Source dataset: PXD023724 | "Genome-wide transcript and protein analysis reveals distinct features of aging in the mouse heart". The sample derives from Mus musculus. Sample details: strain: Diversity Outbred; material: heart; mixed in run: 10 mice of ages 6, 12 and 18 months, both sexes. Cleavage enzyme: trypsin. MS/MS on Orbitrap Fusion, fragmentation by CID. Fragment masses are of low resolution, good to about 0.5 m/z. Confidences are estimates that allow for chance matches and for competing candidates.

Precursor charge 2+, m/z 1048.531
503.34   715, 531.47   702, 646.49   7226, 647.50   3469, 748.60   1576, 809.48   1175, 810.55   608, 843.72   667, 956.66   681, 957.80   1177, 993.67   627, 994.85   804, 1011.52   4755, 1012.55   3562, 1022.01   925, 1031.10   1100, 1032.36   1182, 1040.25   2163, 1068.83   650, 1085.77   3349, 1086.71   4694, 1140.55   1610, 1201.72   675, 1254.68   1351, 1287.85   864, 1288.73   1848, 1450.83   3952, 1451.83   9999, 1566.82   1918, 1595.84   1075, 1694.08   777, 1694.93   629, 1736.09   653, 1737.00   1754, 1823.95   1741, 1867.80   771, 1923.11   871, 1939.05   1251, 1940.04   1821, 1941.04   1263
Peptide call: [TMT6plex]-MGLDYSDEINQVVEVR
Confidence in the match: 99%
Modified residues: a TMT 6/10/11-plex tag on the N-terminus; Chemical formula: C87[13C]4H147N22[15N]O31S; Theoretical neutral mass: 2095.0459 Da; Intensity explained: 50%; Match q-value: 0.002; Precursor neutral mass: 2095.047 Da; Order not shown by the fragments: G2-L3, S6-D7, N10-V13, E14-R16
Identified fragments: y7 843.72, y8 956.66, y9 1085.77, y11 1287.85, y12 1450.83, y15 1736.09, b3 531.47, b4 646.49, b5 809.48, b7 1011.52, b8 1140.55, b13 1694.08, y9-NH3 1068.83, b7-H2O 993.67, a3 503.34, a12 1566.82, b4 iso1 647.50, b5 iso1 810.55, b7 iso1 1012.55, b13 iso1 1694.93